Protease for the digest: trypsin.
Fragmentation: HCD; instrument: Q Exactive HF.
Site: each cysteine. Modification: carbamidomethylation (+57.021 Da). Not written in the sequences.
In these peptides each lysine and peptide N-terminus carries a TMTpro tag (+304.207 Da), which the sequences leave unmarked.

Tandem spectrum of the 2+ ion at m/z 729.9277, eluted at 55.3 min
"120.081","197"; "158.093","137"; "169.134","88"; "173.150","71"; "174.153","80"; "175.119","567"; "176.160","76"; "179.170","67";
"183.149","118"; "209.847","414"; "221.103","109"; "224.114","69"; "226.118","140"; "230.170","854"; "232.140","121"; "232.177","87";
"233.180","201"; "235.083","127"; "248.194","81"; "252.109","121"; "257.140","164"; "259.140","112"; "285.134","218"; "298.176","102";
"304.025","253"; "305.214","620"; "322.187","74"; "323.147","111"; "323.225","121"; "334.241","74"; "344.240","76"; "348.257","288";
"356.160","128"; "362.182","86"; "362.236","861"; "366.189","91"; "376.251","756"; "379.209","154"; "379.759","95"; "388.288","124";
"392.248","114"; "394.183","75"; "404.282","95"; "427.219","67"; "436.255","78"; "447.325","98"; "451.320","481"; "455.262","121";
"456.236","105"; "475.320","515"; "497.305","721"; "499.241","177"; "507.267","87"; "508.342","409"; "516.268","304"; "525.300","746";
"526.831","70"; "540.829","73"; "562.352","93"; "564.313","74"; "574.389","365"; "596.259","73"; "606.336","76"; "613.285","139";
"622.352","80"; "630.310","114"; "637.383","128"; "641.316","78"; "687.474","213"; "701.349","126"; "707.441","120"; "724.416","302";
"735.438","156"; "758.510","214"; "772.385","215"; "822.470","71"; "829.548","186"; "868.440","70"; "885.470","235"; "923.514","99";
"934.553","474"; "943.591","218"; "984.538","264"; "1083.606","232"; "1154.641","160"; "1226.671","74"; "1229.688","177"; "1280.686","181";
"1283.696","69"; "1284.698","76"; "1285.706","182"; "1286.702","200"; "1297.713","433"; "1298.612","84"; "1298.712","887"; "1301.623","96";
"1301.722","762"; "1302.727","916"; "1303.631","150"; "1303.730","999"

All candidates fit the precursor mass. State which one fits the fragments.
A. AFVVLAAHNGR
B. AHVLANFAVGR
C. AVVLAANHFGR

Best fit: C

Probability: 99%
Peak assignments: 120.081 is imm. F; 158.093 is y1-NH3; 175.119 is y1; 232.140 is y2; 305.214 is cleaved tag; 323.147 is internal ANH; 348.257 is a1; 362.182 is y3-NH3; 376.251 is b1; 379.209 is y3; 394.183 is internal AANH; 447.325 is a2; 475.320 is b2; 499.241 is y4-NH3; 516.268 is y4; 540.829 is b8^2; 574.389 is b3; 613.285 is y5-NH3; 630.310 is y5; 687.474 is b4; 701.349 is y6; 758.510 is b5; 772.385 is y7; 829.548 is b6; 868.440 is y8-NH3; 885.470 is y8; 943.591 is b7; 984.538 is y9; 1083.606 is y10